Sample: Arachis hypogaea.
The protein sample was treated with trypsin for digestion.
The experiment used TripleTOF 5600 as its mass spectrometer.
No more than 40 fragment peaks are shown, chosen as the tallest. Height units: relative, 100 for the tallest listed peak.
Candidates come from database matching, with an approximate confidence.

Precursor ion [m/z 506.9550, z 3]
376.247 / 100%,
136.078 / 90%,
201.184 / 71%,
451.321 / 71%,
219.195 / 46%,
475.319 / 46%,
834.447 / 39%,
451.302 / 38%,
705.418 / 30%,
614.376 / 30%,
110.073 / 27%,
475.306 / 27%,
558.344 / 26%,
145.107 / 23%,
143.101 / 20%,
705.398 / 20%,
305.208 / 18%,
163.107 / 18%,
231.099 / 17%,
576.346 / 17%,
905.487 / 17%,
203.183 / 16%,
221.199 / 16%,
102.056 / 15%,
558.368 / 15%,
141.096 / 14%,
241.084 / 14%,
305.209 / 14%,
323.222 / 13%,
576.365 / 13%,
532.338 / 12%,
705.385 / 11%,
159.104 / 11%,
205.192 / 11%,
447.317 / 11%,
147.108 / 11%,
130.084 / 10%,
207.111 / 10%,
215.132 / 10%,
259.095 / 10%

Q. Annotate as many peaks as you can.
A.
| m/z | ion |
|---|---|
| 102.056 | imm E |
| 136.078 | imm Y |
| 231.099 | int. TE |
| 305.209 | tag ion |
| 376.247 | b1 |
| 447.317 | a2 |
| 451.321 | y1 |
| 475.319 | b2 |
| 576.365 | b3 |
| 614.376 | y2 |
| 705.418 | b4 |
| 834.447 | b5 |
| 905.487 | b6 |

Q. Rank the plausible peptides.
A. [iTRAQ8plex]-AVTEEAYK[iTRAQ8plex]
How sure: firm, 99%

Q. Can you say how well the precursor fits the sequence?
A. The theoretical value, m/z 506.9590, yields a relative error of -7.8 ppm.